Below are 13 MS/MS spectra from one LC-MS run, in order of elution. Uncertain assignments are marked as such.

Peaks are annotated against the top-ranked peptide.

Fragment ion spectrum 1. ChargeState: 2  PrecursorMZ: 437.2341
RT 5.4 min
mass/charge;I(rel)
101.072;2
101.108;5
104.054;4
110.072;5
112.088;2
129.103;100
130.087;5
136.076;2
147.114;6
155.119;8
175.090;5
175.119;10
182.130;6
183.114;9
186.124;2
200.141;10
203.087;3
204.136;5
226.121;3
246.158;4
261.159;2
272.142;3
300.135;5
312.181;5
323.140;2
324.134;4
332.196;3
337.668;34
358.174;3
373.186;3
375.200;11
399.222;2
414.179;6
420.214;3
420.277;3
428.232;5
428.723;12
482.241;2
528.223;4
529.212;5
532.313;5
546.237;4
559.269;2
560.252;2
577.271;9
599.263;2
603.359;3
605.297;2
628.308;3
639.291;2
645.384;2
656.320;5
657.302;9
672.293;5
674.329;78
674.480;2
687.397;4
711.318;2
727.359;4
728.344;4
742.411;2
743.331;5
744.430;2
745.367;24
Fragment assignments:
m/z 101.108: a1+
m/z 129.103: y1-H2O+
m/z 130.087: y1-NH3+
m/z 147.114: y1+
m/z 182.130: b2-H2O+
m/z 183.114: b2-NH3+
m/z 200.141: b2+
m/z 261.159: y2+
m/z 272.142: int. PW[+15.9949]-CO
m/z 300.135: int. PW[+15.9949]
m/z 337.668: y5++
m/z 358.174: y3-NH3+
m/z 373.186: y6++
m/z 375.200: y3+
m/z 414.179: int. PW[+15.9949]N
m/z 428.232: precursor-H2O++
m/z 428.723: precursor-NH3++
m/z 482.241: b4-NH3+
m/z 528.223: int. PW[+15.9949]NN
m/z 559.269: y4-H2O+
m/z 560.252: y4-NH3+
m/z 577.271: y4+
m/z 657.302: y5-NH3+
m/z 674.329: y5+
m/z 727.359: b6+
m/z 728.344: y6-NH3+
m/z 745.367: y6+
Possible identities:
#1 KAPW[+15.9949]NNK (prob. 75%)

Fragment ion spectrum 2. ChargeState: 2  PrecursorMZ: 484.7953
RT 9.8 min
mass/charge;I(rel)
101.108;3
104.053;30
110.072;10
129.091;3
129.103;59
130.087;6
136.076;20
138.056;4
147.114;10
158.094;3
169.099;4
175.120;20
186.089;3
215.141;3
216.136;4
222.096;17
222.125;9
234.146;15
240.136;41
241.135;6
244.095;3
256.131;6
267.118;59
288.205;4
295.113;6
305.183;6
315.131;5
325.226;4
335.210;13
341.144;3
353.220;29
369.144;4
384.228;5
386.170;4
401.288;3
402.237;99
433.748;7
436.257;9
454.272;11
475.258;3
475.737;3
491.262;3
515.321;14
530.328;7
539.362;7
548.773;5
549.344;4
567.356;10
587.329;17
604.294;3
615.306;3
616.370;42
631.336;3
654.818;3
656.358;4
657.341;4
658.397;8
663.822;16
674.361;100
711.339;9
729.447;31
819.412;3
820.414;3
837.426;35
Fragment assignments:
m/z 101.108: immonium K
m/z 129.103: y1-H2O+
m/z 130.087: y1-NH3+
m/z 147.114: y1+
m/z 169.099: int. PA
m/z 215.141: int. IT
m/z 216.136: y2-H2O+
m/z 222.125: b2-H2O+
m/z 234.146: y2+
m/z 240.136: b2+
m/z 256.131: int. PAS
m/z 305.183: y3+
m/z 325.226: a3+
m/z 335.210: b3-H2O+
m/z 353.220: b3+
m/z 384.228: y4-H2O+
m/z 402.237: y4+
m/z 436.257: b4-H2O+
m/z 454.272: b4+
m/z 515.321: y5+
m/z 539.362: a5+
m/z 549.344: b5-H2O+
m/z 567.356: b5+
m/z 616.370: y6+
m/z 729.447: y7+
Possible identities:
#1 [-18.0106]-EKITIPASK (prob. 70%)

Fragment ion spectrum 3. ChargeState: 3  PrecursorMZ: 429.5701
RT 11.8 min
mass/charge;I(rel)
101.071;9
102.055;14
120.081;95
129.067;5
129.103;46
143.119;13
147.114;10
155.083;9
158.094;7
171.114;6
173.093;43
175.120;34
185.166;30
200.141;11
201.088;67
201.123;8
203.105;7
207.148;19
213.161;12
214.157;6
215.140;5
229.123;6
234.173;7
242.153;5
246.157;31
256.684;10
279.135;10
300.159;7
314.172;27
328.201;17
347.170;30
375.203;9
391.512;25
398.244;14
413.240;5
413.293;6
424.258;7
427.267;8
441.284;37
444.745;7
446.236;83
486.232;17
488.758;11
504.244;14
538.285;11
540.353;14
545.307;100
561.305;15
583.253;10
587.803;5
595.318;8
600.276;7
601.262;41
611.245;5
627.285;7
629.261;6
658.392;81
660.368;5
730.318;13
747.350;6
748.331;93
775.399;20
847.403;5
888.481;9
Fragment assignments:
m/z 101.071: immonium Q
m/z 102.055: immonium E
m/z 120.081: immonium F
m/z 158.094: y1-NH3+
m/z 175.120: y1+
m/z 200.141: b2+
m/z 246.157: y2+
m/z 328.201: b3+
m/z 375.203: y3+
m/z 424.258: b4-NH3+
m/z 441.284: b4+
m/z 486.232: y4+
m/z 540.353: b5+
m/z 583.253: y5-NH3+
m/z 600.276: y5+
m/z 730.318: y6-NH3+
m/z 747.350: y6+
Possible identities:
#1 AKQIVFNE[-18.0106]EAR (prob. 65%)
#2 AKQIVFNEE[-18.0106]AR (prob. 5%)
These differ only in where the modification sits.

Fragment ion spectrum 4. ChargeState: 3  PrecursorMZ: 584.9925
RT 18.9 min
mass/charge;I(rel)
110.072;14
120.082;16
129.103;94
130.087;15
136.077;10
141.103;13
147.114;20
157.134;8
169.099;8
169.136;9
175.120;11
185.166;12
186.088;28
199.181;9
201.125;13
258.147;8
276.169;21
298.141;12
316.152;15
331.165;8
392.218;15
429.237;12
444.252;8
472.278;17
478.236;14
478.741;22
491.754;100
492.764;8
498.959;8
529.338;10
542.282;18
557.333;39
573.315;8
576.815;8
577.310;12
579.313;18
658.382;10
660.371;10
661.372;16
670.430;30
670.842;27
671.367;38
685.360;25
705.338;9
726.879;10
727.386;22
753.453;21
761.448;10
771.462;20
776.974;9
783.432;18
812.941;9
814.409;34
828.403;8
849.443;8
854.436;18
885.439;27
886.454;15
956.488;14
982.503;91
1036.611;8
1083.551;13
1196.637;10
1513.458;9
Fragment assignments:
m/z 129.103: y1-H2O+
m/z 130.087: y1-NH3+
m/z 147.114: y1+
m/z 298.141: int. PAE
m/z 316.152: int. SDL
m/z 331.165: b3+
m/z 429.237: int. SDLI
m/z 444.252: b4+
m/z 491.754: y9++
m/z 529.338: a5+
m/z 542.282: y10++
m/z 557.333: b5+
m/z 579.313: precursor-NH3+++
m/z 670.430: b6+
m/z 685.360: y6+
m/z 753.453: b7-H2O+
m/z 771.462: b7+
m/z 812.941: y15++
m/z 814.409: y7+
m/z 885.439: y8+
m/z 982.503: y9+
m/z 1083.551: y10+
m/z 1196.637: y11+
Possible identities:
#1 KSDLILTPAEVERD[-18.0106]GK (prob. 45%)
#2 KSDLILTPAEVE[-18.0106]RDGK (prob. 40%)
These differ only in where the modification sits.

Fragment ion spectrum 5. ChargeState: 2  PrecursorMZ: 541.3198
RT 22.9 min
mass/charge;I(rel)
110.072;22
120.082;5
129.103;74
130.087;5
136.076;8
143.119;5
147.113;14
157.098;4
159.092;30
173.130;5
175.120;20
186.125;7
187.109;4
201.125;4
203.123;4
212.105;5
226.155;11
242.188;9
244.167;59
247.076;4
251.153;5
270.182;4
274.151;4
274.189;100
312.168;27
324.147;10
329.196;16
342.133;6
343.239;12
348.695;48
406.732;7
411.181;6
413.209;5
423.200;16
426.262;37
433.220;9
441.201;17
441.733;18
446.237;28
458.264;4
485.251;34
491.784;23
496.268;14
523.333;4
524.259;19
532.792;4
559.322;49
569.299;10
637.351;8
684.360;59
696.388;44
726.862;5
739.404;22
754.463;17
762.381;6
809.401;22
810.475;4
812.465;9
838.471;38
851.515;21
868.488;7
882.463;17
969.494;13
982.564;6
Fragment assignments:
m/z 129.103: a2+
m/z 130.087: y1-NH3+
m/z 147.113: y1+
m/z 157.098: b2+
m/z 226.155: y2-H2O+
m/z 242.188: a3+
m/z 244.167: y2+
m/z 270.182: b3+
m/z 342.133: int. PED
m/z 343.239: y3+
m/z 406.732: y7++
m/z 441.201: int. PEDV
m/z 458.264: y4+
m/z 491.784: y9++
m/z 569.299: y5-H2O+
m/z 684.360: y6+
m/z 739.404: b7+
m/z 810.475: a8+
m/z 812.465: y7+
m/z 838.471: b8+
m/z 982.564: y9+
Possible identities:
#1 VGLKPEDVPK (prob. 99%)
Explained intensity: 35%

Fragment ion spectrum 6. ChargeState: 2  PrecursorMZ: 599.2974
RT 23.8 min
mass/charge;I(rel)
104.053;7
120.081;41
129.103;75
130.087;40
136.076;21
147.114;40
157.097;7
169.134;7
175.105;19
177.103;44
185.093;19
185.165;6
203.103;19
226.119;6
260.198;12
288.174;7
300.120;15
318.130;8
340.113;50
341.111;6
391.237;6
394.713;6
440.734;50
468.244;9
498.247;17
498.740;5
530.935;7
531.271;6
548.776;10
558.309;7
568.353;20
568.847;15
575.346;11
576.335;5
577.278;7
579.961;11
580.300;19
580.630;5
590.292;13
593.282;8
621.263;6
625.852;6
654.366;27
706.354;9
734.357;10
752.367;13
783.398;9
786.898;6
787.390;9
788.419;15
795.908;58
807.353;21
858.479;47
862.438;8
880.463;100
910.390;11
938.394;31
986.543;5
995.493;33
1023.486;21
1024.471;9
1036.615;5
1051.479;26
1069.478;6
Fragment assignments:
m/z 104.053: immonium M
m/z 129.103: y1-H2O+
m/z 130.087: y1-NH3+
m/z 147.114: y1+
m/z 185.093: b2-H2O+
m/z 203.103: b2+
m/z 226.119: int. PGA
m/z 260.198: y2+
m/z 300.120: b3-H2O+
m/z 318.130: b3+
m/z 391.237: y3+
m/z 440.734: y8++
m/z 498.247: y9++
m/z 548.776: y10++
m/z 590.292: precursor-H2O++
m/z 807.353: b8+
m/z 880.463: y8+
m/z 938.394: b9+
m/z 995.493: y9+
m/z 1023.486: a10+
m/z 1051.479: b10+
Possible identities:
#1 TTDPGALEMLK with a sodium ion in place of a proton (+21.982 Da); the site is not settled (prob. 90%)

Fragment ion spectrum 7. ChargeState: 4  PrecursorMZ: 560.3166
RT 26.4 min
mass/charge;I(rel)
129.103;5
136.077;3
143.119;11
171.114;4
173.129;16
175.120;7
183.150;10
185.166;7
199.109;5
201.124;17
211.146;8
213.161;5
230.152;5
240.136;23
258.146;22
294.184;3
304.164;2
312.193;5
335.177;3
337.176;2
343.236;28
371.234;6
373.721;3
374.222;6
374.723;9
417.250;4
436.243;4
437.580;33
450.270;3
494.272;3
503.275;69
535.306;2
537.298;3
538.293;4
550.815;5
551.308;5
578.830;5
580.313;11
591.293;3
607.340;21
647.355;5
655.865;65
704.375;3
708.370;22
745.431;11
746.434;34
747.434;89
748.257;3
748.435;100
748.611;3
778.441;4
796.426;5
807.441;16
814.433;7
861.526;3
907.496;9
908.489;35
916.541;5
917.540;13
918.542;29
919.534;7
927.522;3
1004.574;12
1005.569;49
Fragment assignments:
m/z 175.120: y1+
m/z 343.236: a3+
m/z 371.234: b3+
m/z 437.580: y13+++
m/z 578.830: y11++
m/z 607.340: y12++
m/z 647.355: y13-NH3++
m/z 655.865: y13++
m/z 796.426: b8-H2O+
m/z 814.433: b8+
m/z 927.522: b9+
Possible identities:
#1 LKEAGLDSIPGGGAEILADRVR as its M+1 isotope (prob. 90%)
Explained intensity: 20%

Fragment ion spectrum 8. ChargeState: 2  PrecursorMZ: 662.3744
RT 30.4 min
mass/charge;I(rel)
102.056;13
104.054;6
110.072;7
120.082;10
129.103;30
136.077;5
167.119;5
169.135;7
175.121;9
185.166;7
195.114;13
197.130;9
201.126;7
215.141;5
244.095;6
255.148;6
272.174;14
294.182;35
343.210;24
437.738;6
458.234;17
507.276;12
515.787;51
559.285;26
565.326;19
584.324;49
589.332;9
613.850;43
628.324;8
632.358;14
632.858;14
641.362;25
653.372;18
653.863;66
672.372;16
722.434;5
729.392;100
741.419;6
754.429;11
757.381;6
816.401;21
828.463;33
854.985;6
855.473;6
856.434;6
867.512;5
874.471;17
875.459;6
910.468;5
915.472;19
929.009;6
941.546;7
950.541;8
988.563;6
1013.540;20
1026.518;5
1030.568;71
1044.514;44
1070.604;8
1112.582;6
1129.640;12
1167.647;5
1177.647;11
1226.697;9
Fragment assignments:
m/z 104.054: immonium M
m/z 120.082: immonium F
m/z 167.119: a2+
m/z 175.121: y1+
m/z 195.114: b2+
m/z 255.148: y2-NH3+
m/z 272.174: y2+
m/z 294.182: b3+
m/z 507.276: y8-NH3++
m/z 515.787: y8++
m/z 565.326: y9++
m/z 613.850: y10++
m/z 653.372: precursor-H2O++
m/z 653.863: precursor-NH3++
m/z 1013.540: y8-NH3+
m/z 1030.568: y8+
m/z 1129.640: y9+
m/z 1226.697: y10+
Possible identities:
#1 PPVPQMVFRPR (prob. 98%)
Explained intensity: 39%

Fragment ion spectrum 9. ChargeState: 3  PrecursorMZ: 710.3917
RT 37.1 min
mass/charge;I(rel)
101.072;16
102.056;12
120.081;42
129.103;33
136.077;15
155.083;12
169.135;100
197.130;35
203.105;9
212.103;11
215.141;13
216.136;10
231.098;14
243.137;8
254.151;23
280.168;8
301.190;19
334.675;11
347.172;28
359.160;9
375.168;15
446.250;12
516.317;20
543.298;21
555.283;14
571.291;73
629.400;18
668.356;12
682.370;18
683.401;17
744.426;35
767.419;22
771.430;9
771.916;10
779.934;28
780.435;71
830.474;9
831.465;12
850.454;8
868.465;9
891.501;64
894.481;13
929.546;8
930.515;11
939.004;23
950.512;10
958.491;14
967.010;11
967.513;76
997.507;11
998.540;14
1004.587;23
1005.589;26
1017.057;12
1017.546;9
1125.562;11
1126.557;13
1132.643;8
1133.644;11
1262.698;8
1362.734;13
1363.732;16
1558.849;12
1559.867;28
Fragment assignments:
m/z 101.072: immonium Q
m/z 102.056: immonium E
m/z 120.081: immonium F
m/z 129.103: y1-H2O+
m/z 136.077: immonium Y
m/z 155.083: int. GP
m/z 169.135: a2+
m/z 197.130: b2+
m/z 203.105: int. TE-CO
m/z 212.103: int. GPG
m/z 215.141: y4++
m/z 216.136: int. SK
m/z 231.098: int. TE
m/z 254.151: b3+
m/z 301.190: y3+
m/z 359.160: int. TEQ
m/z 375.168: int. GPGY
m/z 446.250: y8++
m/z 516.317: y5+
m/z 543.298: a6+
m/z 555.283: int. PVTEQ
m/z 571.291: b6+
m/z 629.400: y6+
m/z 668.356: b7+
m/z 744.426: y7+
m/z 767.419: b8+
m/z 771.430: y14-NH3++
m/z 779.934: y14++
m/z 850.454: b9-H2O+
m/z 868.465: b9+
m/z 891.501: y8+
m/z 958.491: y18-NH3++
m/z 967.010: y18++
m/z 997.507: b10+
m/z 1004.587: y9+
m/z 1005.589: y9+ isotope
m/z 1125.562: b11+
m/z 1126.557: b11+ isotope
m/z 1132.643: y10+
m/z 1133.644: y10+ isotope
m/z 1362.734: y12+
m/z 1363.732: y12+ isotope
m/z 1558.849: y14+
Possible identities:
#1 PVGPGYPVTEQLFDISKGPK (prob. 90%)
Explained intensity: 69%

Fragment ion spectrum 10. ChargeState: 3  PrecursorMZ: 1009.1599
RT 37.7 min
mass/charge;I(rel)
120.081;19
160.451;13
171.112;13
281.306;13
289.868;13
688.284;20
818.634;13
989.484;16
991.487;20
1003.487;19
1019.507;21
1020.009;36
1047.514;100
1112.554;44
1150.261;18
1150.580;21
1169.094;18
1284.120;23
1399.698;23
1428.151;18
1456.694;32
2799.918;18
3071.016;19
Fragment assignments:
m/z 120.081: immonium F
m/z 171.112: b2+
m/z 688.284: b7+
m/z 989.484: b19++
m/z 1019.507: y18++
m/z 1020.009: y18++ isotope
m/z 1047.514: y9+
m/z 1112.554: y20++
m/z 1169.094: y21++
m/z 1284.120: y23++
Possible identities:
#1 IGGTEDDISVTARDALFTDPEEAAEFVR as its M+1 isotope (prob. 60%)

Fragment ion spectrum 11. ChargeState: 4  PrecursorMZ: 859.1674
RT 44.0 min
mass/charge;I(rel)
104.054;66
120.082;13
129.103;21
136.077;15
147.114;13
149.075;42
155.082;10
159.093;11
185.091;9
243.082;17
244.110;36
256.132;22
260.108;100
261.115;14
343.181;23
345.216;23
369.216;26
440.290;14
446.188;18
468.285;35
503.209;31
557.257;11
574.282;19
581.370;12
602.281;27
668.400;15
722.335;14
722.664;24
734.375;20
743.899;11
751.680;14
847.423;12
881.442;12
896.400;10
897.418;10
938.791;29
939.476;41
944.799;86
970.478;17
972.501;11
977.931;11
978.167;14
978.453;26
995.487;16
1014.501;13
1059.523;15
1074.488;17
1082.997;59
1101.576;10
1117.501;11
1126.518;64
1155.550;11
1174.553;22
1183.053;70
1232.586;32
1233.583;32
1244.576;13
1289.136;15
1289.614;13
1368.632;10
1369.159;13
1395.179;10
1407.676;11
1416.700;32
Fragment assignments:
m/z 104.054: immonium M
m/z 120.082: immonium F
m/z 129.103: y1-H2O+
m/z 136.077: immonium Y
m/z 147.114: y1+
m/z 155.082: int. PG
m/z 159.093: immonium W
m/z 243.082: b2-NH3+
m/z 244.110: int. WG
m/z 256.132: int. PGT
m/z 260.108: b2+
m/z 343.181: int. WGV
m/z 345.216: y3+
m/z 369.216: int. PGTL
m/z 446.188: b3+
m/z 468.285: int. PGTLV
m/z 503.209: b4+
m/z 574.282: a5+
m/z 581.370: int. PGTLVL
m/z 602.281: b5+
m/z 734.375: y8+
m/z 881.442: y9+
m/z 896.400: y18++
m/z 970.478: b9+
m/z 977.931: y19++
m/z 978.453: y10-NH3+
m/z 995.487: y10+
m/z 1074.488: y21-NH3++
m/z 1082.997: y21++
m/z 1117.501: y22-H2O++
m/z 1126.518: y22++
m/z 1174.553: y23-NH3++
m/z 1183.053: y23++
m/z 1232.586: y24++
m/z 1289.136: y25++
m/z 1407.676: y28-H2O++
m/z 1416.700: y28++
Possible identities:
#1 MQWGVPGTLVLSPIYTSSAPDSLNFSSSGAPTK with a calcium ion in place of two protons (+37.947 Da); the site is not settled (prob. 90%)

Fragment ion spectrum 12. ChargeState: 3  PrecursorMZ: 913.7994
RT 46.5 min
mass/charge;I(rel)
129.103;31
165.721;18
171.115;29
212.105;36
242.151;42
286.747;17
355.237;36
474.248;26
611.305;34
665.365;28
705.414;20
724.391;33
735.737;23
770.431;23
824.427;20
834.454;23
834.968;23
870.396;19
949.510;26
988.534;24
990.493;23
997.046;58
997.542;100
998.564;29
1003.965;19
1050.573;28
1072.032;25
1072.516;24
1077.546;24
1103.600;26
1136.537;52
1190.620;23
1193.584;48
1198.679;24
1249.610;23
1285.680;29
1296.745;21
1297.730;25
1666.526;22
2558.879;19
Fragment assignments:
m/z 171.115: b2+
m/z 242.151: b3+
m/z 355.237: b4+
m/z 990.493: y8+
m/z 1077.546: b10+
m/z 1136.537: y19++
m/z 1190.620: y10+
m/z 1249.610: y21++
Possible identities:
#1 AVALIEETVENNPFISPYLQAQDR, carrying a sodium ion in place of a proton (+21.982 Da) at an undetermined site (prob. 40%)

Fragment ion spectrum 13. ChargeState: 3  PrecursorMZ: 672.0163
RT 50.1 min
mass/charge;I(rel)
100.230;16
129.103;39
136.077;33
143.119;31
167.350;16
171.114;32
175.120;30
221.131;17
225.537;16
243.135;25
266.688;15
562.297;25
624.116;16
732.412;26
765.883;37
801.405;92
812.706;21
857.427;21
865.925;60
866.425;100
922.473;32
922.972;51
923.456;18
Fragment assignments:
m/z 136.077: immonium Y
m/z 143.119: a2+
m/z 171.114: b2+
m/z 175.120: y1+
m/z 243.135: int. LE
m/z 562.297: y5+
m/z 732.412: y7+
m/z 765.883: y14++
m/z 801.405: y15++
m/z 857.427: y16-NH3++
m/z 865.925: y16++
m/z 866.425: y16++ isotope
m/z 922.473: y17++
m/z 922.972: y17++ isotope
Possible identities:
#1 GLLEATEAALYQGISQATR and a sodium ion in place of a proton (+21.982 Da), position not fixed by the fragments (prob. 40%)

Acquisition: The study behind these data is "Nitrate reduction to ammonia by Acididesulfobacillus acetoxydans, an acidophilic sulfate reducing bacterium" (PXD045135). Source organism: Acididesulfobacillus acetoxydans. Recorded for this sample: strain: DSM 29876; material: cells; medium: anoxic basal medium with glycerol and yeast extract; time: mid-exponential phase; treatment: nitrate as electron acceptor (20 mM nitrate). Protein digestion was performed with trypsin. Instrument and fragmentation method: Orbitrap Exploris 480, HCD.